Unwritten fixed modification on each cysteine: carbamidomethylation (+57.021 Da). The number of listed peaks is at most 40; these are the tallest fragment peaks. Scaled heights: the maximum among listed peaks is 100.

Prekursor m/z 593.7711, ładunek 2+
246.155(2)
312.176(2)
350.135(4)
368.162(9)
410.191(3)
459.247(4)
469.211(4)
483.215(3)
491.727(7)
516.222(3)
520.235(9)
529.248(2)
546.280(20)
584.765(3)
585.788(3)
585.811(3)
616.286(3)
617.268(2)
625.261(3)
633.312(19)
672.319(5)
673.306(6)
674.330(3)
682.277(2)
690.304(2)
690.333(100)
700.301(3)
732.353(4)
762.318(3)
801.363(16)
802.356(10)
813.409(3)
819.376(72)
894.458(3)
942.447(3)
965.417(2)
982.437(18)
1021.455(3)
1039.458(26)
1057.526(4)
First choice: FGYEGSSFHR (prob. 0.99)
Modifications: none; Formula: C54H71N15O16; Calculated monoisotopic mass: 1185.5203 Da; Explained intensity: 87%; Backbone bonds with an ion: 8 of 9; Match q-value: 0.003; Specificity: one end was not made by the enzyme; Stretches of unproven order: H9-R10
Assignments: 312.176 -> y2, 350.135 -> internal GYE, 368.162 -> b3, 410.191 -> y7 2+, 459.247 -> y3, 483.215 -> y8-NH3 2+, 491.727 -> y8 2+, 520.235 -> y9 2+, 529.248 -> y4-NH3, 546.280 -> y4, 584.765 -> prec-H2O 2+, 616.286 -> y5-NH3, 633.312 -> y5, 672.319 -> y6-H2O, 673.306 -> y6-NH3, 690.333 -> y6, 801.363 -> y7-H2O, 802.356 -> y7-NH3, 819.376 -> y7, 965.417 -> y8-NH3, 982.437 -> y8, 1021.455 -> y9-H2O, 1039.458 -> y9

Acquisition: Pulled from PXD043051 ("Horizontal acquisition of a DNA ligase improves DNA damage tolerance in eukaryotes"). Source organism: Adineta vaga. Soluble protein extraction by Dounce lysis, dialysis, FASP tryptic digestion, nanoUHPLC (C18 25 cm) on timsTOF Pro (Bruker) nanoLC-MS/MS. enzyme=trypsin. MS/MS acquired on timsTOF Pro.